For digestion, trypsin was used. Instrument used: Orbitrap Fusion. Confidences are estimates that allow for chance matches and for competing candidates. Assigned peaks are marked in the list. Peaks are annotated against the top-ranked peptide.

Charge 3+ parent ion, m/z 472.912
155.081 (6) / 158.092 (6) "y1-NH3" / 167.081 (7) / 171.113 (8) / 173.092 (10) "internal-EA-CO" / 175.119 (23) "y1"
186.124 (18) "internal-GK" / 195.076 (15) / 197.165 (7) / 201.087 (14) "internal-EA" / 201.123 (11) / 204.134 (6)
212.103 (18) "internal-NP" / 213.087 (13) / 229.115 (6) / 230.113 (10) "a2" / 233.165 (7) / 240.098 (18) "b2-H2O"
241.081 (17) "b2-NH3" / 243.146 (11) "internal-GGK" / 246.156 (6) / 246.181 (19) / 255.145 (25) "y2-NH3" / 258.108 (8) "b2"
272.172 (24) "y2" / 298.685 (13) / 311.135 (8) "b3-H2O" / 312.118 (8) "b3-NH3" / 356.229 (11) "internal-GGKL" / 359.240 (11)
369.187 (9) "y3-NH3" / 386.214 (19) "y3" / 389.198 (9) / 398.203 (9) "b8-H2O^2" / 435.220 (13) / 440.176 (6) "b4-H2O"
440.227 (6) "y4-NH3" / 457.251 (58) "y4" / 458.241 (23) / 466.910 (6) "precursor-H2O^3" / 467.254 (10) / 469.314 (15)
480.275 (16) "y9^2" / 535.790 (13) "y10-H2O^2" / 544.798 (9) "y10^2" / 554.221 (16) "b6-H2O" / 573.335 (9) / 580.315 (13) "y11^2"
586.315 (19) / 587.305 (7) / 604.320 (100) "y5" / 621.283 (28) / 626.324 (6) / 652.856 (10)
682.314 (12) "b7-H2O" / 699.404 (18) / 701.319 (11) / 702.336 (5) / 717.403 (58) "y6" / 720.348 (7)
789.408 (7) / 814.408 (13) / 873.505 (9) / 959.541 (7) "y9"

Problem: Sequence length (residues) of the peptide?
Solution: It contains 13 residues.

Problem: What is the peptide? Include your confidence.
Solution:
1. QEAEGGKLFANPR [0.99]

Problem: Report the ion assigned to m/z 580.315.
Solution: The signal at m/z 580.315 corresponds to y11^2, namely the last 11 residues (AEGGKLFANPR), charge 2+.

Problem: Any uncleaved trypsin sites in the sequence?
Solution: Yes; the enzyme missed 1, after K7.

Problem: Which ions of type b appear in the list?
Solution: b2.